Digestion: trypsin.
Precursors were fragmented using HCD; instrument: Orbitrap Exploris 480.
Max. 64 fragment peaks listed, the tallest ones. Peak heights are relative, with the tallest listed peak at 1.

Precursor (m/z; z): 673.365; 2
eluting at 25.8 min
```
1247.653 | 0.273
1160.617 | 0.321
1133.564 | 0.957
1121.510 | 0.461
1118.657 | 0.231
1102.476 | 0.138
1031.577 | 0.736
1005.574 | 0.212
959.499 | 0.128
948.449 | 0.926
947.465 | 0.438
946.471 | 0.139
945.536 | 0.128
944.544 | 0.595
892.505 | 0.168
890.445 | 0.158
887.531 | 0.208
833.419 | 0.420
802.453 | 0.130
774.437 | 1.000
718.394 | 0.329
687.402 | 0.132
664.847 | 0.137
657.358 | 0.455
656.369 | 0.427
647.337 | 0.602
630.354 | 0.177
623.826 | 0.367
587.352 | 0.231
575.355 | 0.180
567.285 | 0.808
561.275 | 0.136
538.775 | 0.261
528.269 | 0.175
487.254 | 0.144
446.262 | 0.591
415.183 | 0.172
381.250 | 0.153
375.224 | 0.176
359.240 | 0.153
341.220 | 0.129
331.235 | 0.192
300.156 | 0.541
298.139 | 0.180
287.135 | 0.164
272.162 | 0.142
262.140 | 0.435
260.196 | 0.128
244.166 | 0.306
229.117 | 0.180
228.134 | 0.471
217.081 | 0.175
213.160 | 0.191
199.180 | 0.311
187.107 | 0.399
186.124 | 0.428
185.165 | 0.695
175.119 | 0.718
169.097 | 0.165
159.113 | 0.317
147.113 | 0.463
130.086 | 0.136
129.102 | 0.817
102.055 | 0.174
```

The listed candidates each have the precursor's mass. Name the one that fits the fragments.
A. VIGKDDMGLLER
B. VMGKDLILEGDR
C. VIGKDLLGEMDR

Candidate A. Per candidate, the matched b and y ions number 10 for A, 2 for B and 8 for C.

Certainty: very strong, 99%
What each peak is: 102.06 [immonium E], 175.12 [y1], 185.17 [a2], 213.16 [b2], 287.14 [y2-NH3], 381.25 [b4-NH3], 538.78 [y9(2+)], 567.29 [y10(2+)], 587.35 [y5], 623.83 [y11(2+)], 664.85 [precursor-NH3(2+)], 718.39 [y6], 833.42 [y7], 948.45 [y8], 1133.56 [y10]